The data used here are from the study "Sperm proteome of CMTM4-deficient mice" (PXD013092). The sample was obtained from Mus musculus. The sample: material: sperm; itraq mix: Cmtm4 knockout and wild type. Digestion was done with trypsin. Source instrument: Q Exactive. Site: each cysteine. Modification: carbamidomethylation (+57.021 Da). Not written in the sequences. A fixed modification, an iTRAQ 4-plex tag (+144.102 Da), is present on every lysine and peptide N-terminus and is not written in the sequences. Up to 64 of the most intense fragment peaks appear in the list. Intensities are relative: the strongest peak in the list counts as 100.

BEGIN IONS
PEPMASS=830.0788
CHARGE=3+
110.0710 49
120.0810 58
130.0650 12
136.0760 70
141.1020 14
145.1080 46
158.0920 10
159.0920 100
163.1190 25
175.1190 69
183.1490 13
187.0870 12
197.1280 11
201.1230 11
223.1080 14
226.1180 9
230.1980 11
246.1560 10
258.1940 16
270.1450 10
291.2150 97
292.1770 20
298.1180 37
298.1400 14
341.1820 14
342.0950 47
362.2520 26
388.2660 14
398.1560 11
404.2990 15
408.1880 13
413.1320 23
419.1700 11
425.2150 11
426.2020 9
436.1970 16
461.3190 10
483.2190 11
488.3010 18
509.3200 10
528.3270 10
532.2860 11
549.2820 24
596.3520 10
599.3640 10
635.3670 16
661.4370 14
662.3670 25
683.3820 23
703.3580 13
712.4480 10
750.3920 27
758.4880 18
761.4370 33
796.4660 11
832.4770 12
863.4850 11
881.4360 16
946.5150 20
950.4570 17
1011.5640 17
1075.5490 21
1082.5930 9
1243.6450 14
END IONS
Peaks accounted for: imm(Y) at 136.0760 | y1 at 175.1190 | imm(F) at 120.0810 | intact tag at 145.1080 | y6 at 761.4370 | b5 at 750.3920 | y5 at 662.3670 | y4 at 549.2820 | y9 at 1075.5490 | y8 at 946.5150 | b1 at 292.1770 | b3 at 488.3010 | b7-H2O at 950.4570 | y3 at 436.1970 | b4 at 635.3670 | b6 at 881.4360 | int(PAE) at 298.1400 | y11 at 1243.6450 | y7 at 832.4770 | y3-NH3 at 419.1700 | int(PAENA) at 483.2190 | y1-NH3 at 158.0920
Best hit: FPVFN(deam)MSYNPAENAVLLCTR
Posterior probability: 0.99
Modifications: deamidation on N5 | Formula: C109[13C]3H170N27[15N]O32S2 | Precursor mass error: +3.9 ppm | Bond coverage: 14 of 19 | Organism: Mus musculus | Precursor neutral mass: 2487.215 Da | Order not shown by the fragments: P2-V3, S7-N9, P10-A11, C18-T19